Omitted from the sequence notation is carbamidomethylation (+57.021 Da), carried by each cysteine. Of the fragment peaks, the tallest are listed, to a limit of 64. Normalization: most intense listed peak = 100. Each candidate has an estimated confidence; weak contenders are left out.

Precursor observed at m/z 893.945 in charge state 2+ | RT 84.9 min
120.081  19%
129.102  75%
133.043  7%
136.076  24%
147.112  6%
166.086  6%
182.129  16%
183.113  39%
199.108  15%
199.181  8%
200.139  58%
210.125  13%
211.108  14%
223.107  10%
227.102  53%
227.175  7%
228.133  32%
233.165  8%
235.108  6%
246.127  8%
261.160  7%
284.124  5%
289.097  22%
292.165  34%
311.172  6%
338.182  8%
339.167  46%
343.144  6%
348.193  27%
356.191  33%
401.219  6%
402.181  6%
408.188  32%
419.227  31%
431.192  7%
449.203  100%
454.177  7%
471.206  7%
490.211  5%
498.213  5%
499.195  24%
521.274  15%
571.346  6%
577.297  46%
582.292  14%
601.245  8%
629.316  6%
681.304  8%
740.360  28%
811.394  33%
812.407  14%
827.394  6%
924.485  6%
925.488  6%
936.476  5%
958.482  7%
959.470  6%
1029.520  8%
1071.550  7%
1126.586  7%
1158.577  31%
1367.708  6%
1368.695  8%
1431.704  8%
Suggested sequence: QVQCISFIAYKPEGF
Match confidence: 99%
Modified residues: only the fixed ones
Elemental formula: C83H123N19O23S
Calculated mass: 1785.8760 Da
Matched intensity: 72%
Bond coverage: 11 of 14
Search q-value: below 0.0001
From protein: Ribulose bisphosphate carboxylase small subunit, chloroplastic 1 (RBCS1, P08706)
Protein positions: 167-181
Measured neutral mass: 1785.875 Da
Order not fixed by the main ion series: Q1-V2, C4-I5, P12-E13
Identified fragments:
166.086 → y1
223.107 → y2
449.203 → y4
577.297 → y5
740.360 → y6
811.394 → y7
924.485 → y8
1071.550 → y9
1158.577 → y10
1431.704 → y12
228.133 → b2
356.191 → b3
629.316 → b5
431.192 → y4-18
210.125 → b2-18
211.108 → b2-17
338.182 → b3-18
339.167 → b3-17
498.213 → b4-18
499.195 → b4-17
958.482 → b8-18
959.470 → b8-17
1029.520 → b9-18
200.139 → a2
199.108 → internal-PE-28
227.102 → internal-PE
233.165 → internal-FI-28
235.108 → internal-SF
261.160 → internal-FI
284.124 → internal-PEG
289.097 → internal-QC
292.165 → internal-YK
348.193 → internal-ISF
402.181 → internal-QCI
419.227 → internal-SFIA
120.081 → imm(F)
133.043 → imm(C(cam))
136.076 → imm(Y)
925.488 → y8 13C

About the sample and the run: Source species: Solanum lycopersicum. Conditions of this sample: strain: Micro-Tom; material: stamens from 10 mm floral buds. Digestion of the proteins employed trypsin. The mass spectrometer used for acquisition was Q Exactive.